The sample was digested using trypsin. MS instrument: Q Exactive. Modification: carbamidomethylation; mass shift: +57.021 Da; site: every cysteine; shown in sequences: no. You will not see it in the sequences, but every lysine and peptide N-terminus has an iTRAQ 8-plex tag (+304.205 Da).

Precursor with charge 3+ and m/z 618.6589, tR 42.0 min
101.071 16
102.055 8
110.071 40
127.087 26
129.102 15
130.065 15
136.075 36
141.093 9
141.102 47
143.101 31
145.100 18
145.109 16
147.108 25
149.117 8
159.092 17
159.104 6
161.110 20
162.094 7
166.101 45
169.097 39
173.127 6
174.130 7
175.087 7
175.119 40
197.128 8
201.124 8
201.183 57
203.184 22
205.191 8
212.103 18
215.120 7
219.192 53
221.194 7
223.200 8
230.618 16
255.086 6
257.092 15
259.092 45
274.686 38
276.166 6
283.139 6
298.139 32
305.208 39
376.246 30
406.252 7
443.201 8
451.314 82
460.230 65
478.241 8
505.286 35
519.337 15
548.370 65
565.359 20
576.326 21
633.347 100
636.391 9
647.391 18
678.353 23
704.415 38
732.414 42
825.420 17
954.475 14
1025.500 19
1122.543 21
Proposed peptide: AEAGVPAEFSIW[Oxidation]TR (highly likely)
Mods: oxidation on W12
Chemical formula: C77[13C]7H128N21[15N]O25
Calculated monoisotopic mass: 1852.9626 Da
Intensity explained: 36%
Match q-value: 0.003
Observed mass: 1852.955 Da
Order not fixed by the main ion series: S10-I11
Assigned peaks:
  633.347 b(4)
  460.230 y(3)-H2O
  732.414 b(5)
  175.119 y(1)
  305.208 whole tag
  505.286 b(2)
  298.139 int. PAE
  376.246 b(1)
  678.353 y(5)
  1122.543 y(9)
  576.326 b(3)
  1025.500 y(8)
  159.092 imm. W
  825.420 y(6)
  230.618 y(3)-H2O 2+
  954.475 y(7)
  478.241 y(3)
  102.055 imm. E
  276.166 y(2)